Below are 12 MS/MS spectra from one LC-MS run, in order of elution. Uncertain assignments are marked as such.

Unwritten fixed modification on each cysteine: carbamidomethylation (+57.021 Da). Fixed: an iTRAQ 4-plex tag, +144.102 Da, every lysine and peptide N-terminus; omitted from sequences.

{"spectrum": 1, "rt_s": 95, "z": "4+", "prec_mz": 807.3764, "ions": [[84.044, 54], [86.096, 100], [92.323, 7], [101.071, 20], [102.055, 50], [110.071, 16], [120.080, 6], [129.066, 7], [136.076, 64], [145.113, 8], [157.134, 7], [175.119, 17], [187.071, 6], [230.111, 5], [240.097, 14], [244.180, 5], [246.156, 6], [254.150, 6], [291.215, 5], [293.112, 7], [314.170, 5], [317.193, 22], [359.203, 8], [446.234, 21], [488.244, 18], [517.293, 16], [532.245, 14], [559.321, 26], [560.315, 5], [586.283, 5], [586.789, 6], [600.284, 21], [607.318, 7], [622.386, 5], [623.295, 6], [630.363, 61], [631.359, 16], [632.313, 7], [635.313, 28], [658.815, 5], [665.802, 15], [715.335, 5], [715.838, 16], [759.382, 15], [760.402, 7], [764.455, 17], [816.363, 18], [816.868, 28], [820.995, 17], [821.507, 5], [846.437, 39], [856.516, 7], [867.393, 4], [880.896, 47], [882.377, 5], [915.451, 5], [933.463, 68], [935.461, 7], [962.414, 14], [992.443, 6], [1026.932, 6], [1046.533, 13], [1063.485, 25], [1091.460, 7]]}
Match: VDEFPLCGHMVSDEYEQLSSEALEAAR [confident, 99%]
Theoretical neutral mass: 3225.4716 Da; Precursor neutral mass: 3225.476 Da
Matched peaks:
- immonium L/I, 86.096
- y9, 933.463
- immonium Y, 136.076
- y6, 630.363
- immonium E-H2O, 84.044
- immonium E, 102.055
- b14^2, 880.896
- y8, 846.437
- b13^2 M+1, 816.868
- b4, 635.313
- y5, 559.321
- y3, 317.193
- b9^2, 600.284
- y4, 446.234
- immonium Q, 101.071
- b13^2, 816.363
- b3, 488.244
- y1, 175.119
- immonium H, 110.071
- b10^2, 665.802
- b15^2, 962.414
- y10, 1046.533
- b2, 359.203
- internal EY, 293.112
- a4, 607.318
- y2, 246.156
- immonium F, 120.080
- b16^2, 1026.932
- y9-H2O, 915.451
- b11^2, 715.335
- b1, 244.180
- internal EAL, 314.170

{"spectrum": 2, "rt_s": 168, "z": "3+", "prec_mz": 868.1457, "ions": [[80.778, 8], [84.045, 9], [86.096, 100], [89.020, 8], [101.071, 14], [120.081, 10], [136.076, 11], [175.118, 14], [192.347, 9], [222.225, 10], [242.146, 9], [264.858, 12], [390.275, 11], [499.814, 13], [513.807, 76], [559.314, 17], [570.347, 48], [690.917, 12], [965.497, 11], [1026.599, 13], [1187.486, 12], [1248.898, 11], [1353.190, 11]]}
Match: LLREELQLLQEQGSYVGEVVR [probable, 90%]
Theoretical neutral mass: 2601.4248 Da; Precursor neutral mass: 2601.415 Da
Matched peaks:
- immonium L/I, 86.096
- b7^2, 513.807
- b8^2, 570.347
- y5, 559.314
- immonium Q, 101.071
- y1, 175.118
- b7, 1026.599
- b10^2, 690.917
- y9, 965.497
- immonium Y, 136.076
- internal LQ, 242.146
- immonium E-H2O, 84.045

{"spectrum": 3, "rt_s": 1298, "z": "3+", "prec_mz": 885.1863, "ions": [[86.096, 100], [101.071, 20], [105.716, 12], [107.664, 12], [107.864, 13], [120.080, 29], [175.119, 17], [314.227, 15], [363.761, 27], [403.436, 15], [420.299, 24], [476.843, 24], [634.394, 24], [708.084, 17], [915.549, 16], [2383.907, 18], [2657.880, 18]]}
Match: KPLVIIAEDVDGEALSTLVLNR [probable, 90%]
Theoretical neutral mass: 2652.5306 Da; Precursor neutral mass: 2652.537 Da
Matched peaks:
- immonium L/I, 86.096
- b4^2, 363.761
- b6^2, 476.843
- b5^2, 420.299
- b9^2, 634.394
- y1, 175.119
- y8, 915.549
- b3^2, 314.227

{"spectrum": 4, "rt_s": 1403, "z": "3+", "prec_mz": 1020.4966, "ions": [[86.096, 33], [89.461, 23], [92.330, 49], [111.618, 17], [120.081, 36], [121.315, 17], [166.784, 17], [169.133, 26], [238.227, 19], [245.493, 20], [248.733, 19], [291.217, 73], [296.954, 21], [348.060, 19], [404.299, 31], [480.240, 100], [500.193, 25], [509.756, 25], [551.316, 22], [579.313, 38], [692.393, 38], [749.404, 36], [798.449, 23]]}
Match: GFMVLGFPCNQFLEQEPGSDEEIK [probable, 90%]
Theoretical neutral mass: 3058.4660 Da; Precursor neutral mass: 3058.468 Da
Matched peaks:
- b3, 480.240
- y1, 291.217
- b4, 579.313
- b5, 692.393
- immonium F, 120.081
- b6, 749.404
- immonium L/I, 86.096
- y2, 404.299
- y8^2, 509.756
- internal PCNQ, 500.193
- a4, 551.316

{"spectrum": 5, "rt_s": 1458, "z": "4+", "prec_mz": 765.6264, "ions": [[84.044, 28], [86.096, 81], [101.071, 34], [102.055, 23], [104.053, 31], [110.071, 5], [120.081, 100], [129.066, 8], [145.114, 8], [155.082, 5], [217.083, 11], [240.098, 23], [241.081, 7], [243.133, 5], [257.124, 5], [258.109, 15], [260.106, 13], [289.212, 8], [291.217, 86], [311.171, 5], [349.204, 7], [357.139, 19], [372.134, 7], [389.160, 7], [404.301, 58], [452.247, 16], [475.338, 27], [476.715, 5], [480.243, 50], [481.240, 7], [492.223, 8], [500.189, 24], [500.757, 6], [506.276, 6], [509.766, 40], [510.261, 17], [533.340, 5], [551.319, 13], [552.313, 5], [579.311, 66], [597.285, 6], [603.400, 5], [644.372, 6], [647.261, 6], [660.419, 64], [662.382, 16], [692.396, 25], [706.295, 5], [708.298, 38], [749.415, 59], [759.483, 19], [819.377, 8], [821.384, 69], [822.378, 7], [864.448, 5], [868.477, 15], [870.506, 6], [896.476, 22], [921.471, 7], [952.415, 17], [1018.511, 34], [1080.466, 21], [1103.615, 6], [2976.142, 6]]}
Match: GFMVLGFPCNQFLEQEPGSDEEIK [confident, 99%]
Theoretical neutral mass: 3058.4660 Da; Precursor neutral mass: 3058.476 Da
Matched peaks:
- immonium F, 120.081
- y1, 291.217
- immonium L/I, 86.096
- b4, 579.311
- b6, 749.415
- y2, 404.301
- b3, 480.243
- y8^2, 509.766
- y8, 1018.511
- immonium Q, 101.071
- immonium M, 104.053
- immonium E-H2O, 84.044
- b5, 692.396
- internal EQ-H2O, 240.098
- immonium E, 102.055
- b7, 896.476
- a3, 452.247
- y4, 662.382
- internal EQ, 258.109
- a4, 551.319
- y7, 921.471
- b2, 349.204
- internal PCN, 372.134
- internal PCNQF, 647.261
- y4-H2O, 644.372
- y8-H2O^2, 500.757
- y6, 864.448
- internal LE, 243.133
- y3, 533.340
- internal PG, 155.082
Apparently also in the isolation window: MTDSELMQLSEQVGQALK (3+, m/z 766.07): y3 475.338, y4 603.400, y5 660.419, b6 821.384

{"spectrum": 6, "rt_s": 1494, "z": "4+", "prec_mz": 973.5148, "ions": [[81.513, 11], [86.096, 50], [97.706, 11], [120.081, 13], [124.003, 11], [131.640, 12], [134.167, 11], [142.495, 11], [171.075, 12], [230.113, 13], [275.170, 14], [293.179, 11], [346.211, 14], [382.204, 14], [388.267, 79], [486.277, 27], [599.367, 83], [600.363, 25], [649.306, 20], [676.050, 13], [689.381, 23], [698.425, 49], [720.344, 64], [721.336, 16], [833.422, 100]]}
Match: AVGNIVTGTDEQTQVVLNCDVLSHFPNLLSHPK [possible, 60%] / another sequence or form [possible, 40%]
Precursor neutral mass: 3890.030 Da
Matched peaks:
- b5, 599.367
- y2, 388.267
- immonium L/I, 86.096
- b6, 698.425
- b4, 486.277
- immonium F, 120.081
- internal QT, 230.113

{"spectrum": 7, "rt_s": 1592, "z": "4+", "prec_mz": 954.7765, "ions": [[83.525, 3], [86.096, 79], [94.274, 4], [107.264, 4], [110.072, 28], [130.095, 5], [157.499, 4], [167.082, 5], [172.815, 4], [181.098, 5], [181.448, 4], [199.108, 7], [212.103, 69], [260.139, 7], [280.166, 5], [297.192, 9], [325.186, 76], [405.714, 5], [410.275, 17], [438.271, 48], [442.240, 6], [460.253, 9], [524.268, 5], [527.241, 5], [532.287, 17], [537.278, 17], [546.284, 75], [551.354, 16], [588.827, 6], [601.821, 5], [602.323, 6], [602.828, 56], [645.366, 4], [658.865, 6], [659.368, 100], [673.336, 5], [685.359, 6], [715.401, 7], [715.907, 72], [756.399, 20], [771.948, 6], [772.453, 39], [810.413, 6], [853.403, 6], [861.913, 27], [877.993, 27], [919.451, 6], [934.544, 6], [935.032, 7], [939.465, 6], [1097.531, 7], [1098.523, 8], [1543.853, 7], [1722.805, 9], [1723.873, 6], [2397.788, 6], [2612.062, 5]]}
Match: DISPQAPTHILIIPNILIPTVNDVSAEHEQALGR [probable, 90%]
Theoretical neutral mass: 3815.0703 Da; Precursor neutral mass: 3815.077 Da
Matched peaks:
- b11^2, 659.368
- immonium L/I, 86.096
- internal IPN, 325.186
- b9^2, 546.284
- b12^2, 715.907
- internal PN, 212.103
- b10^2, 602.828
- internal IIPN, 438.271
- b13^2, 772.453
- immonium H, 110.072
- b15^2, 877.993
- y16^2, 861.913
- b6, 756.399
- b9-H2O^2, 537.278
- internal PNILI, 551.354
- b3, 460.253
- y10, 1097.531
- internal PT, 199.108
- b1, 260.139
- y8, 939.465
- b3-H2O, 442.240
- y7, 810.413
- y16-NH3^2, 853.403
- b16^2, 934.544
- b5, 685.359
- internal PT-H2O, 181.098
- y7^2, 405.714

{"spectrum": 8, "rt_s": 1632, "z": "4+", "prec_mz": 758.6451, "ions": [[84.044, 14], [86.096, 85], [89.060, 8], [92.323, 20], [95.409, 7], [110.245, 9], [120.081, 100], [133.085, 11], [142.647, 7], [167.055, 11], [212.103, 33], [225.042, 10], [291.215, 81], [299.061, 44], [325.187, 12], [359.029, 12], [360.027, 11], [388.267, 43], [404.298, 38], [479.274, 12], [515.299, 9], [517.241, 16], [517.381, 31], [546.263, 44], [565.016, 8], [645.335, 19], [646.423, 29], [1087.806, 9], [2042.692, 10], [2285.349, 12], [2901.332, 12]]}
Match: DATNVGDEGGFAPNILENNEALELLK [possible, 60%] / another sequence or form [possible, 40%]
Precursor neutral mass: 3030.551 Da
Matched peaks:
- immonium F, 120.081
- immonium L/I, 86.096
- y1, 291.215
- b4, 546.263
- y2, 404.298
- internal PN, 212.103
- y3, 517.381
- y4, 646.423
- b5, 645.335
- immonium E-H2O, 84.044
- internal PNI, 325.187

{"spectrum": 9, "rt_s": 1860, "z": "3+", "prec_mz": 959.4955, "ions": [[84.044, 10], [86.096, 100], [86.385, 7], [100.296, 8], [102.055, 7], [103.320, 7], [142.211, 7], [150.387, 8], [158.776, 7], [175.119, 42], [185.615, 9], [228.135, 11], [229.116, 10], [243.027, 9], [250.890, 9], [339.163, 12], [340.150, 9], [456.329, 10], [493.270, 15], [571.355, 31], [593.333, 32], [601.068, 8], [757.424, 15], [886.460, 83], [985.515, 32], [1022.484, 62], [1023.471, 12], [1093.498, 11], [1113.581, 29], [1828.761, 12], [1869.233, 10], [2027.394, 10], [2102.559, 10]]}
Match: VVLDGEEVQIDILDTAGQEDYAAIR [probable, 90%]
Theoretical neutral mass: 2875.4573 Da; Precursor neutral mass: 2875.465 Da
Matched peaks:
- immonium L/I, 86.096
- b7, 886.460
- y9, 1022.484
- y1, 175.119
- y5, 593.333
- b8, 985.515
- b4, 571.355
- b9, 1113.581
- b6, 757.424
- internal VQ, 228.135
- internal LD, 229.116
- immonium E-H2O, 84.044
- b3, 456.329
- immonium E, 102.055

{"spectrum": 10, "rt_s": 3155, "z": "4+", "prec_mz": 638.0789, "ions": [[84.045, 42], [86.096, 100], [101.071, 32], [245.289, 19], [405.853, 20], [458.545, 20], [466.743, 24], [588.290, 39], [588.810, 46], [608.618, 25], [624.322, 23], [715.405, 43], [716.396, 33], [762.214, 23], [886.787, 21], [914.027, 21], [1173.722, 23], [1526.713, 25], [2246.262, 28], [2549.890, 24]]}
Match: RGDDFITLNAEQAMQGAADILR [possible, 60%] / another sequence or form [possible, 40%]
Precursor neutral mass: 2548.286 Da
Matched peaks:
- immonium L/I, 86.096
- b9^2, 588.810
- y7, 715.405
- immonium E-H2O, 84.045
- b4, 588.290
- immonium Q, 101.071
- b10^2, 624.322

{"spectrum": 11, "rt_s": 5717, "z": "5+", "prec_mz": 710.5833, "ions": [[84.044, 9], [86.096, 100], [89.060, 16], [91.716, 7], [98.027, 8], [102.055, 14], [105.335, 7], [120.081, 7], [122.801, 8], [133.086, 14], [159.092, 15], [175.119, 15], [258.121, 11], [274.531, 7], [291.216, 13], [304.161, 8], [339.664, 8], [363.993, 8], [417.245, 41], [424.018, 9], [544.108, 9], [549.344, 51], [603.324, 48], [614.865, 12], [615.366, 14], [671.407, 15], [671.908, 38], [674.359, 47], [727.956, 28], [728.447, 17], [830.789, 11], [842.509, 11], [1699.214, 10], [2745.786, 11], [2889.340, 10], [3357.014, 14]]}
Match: LLLEKPDMLLLDEPTNHLDAESVAWLER [probable, 90%]
Theoretical neutral mass: 3547.8840 Da; Precursor neutral mass: 3547.880 Da
Matched peaks:
- immonium L/I, 86.096
- b7^2, 549.344
- y4, 603.324
- y5, 674.359
- y3, 417.245
- immonium W, 159.092
- b9^2, 671.407
- y1, 175.119
- b8^2 M+1, 615.366
- immonium E, 102.055
- b8^2, 614.865
- immonium E-H2O, 84.044
- y2, 304.161

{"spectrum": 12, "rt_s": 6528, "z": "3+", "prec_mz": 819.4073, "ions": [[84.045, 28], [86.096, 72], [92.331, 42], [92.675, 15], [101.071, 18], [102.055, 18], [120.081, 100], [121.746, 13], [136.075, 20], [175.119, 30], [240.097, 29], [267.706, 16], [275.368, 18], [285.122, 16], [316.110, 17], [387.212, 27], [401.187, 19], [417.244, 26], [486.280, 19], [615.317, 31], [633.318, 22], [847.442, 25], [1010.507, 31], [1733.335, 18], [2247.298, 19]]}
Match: NQVEQGEEQFLYTLTDLER [probable, 90%]
Theoretical neutral mass: 2455.1989 Da; Precursor neutral mass: 2455.200 Da
Matched peaks:
- immonium F, 120.081
- immonium L/I, 86.096
- y8, 1010.507
- b4, 615.317
- y1, 175.119
- immonium E-H2O, 84.045
- b2, 387.212
- y3, 417.244
- y7, 847.442
- y5, 633.318
- immonium Y, 136.075
- b3, 486.280
- immonium E, 102.055
- immonium Q, 101.071

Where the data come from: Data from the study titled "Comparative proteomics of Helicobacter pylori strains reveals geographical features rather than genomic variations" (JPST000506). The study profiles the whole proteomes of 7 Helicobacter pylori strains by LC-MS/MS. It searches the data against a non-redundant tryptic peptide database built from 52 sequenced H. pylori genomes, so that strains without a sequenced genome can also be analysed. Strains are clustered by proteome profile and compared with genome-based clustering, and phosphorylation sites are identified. Sample conditions: organism: Helicobacter pylori. The protease here was trypsin.